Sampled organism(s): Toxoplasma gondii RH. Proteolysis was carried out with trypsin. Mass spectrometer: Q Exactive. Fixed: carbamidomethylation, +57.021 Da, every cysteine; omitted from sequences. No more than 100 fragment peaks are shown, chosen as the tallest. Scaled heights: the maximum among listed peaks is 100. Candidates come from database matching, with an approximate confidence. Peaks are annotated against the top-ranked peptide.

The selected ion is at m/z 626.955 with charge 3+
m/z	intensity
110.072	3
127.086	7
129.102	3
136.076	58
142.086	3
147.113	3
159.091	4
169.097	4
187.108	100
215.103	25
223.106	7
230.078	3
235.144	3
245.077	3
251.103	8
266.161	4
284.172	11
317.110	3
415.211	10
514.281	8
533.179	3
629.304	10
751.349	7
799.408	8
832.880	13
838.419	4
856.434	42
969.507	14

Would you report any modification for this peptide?
None.

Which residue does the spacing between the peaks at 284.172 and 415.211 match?
A gap of 131.039 fits methionine (M), residue mass 131.040.

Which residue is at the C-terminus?
The residue is lysine (K).

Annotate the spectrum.
110.072 -> imm H | 129.102 -> y1-H2O | 136.076 -> imm Y | 147.113 -> y1 | 187.108 -> a2 | 215.103 -> b2 | 223.106 -> YS-CO internal | 230.078 -> ND internal | 245.077 -> DE internal | 251.103 -> YS internal | 266.161 -> y2-H2O | 284.172 -> y2 | 317.110 -> SND internal | 415.211 -> y3 | 514.281 -> y4 | 629.304 -> y5 | 751.349 -> y14(2+) | 799.408 -> y7 | 832.880 -> y15(2+) | 838.419 -> y8-H2O | 856.434 -> y8 | 969.507 -> y9

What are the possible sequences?
DVYSSNDEIGGIDVMHK, almost certain

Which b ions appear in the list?
b2.

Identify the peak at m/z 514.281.
For m/z 514.281, the assignment is y4: the last 4 residues (VMHK), charge 1+.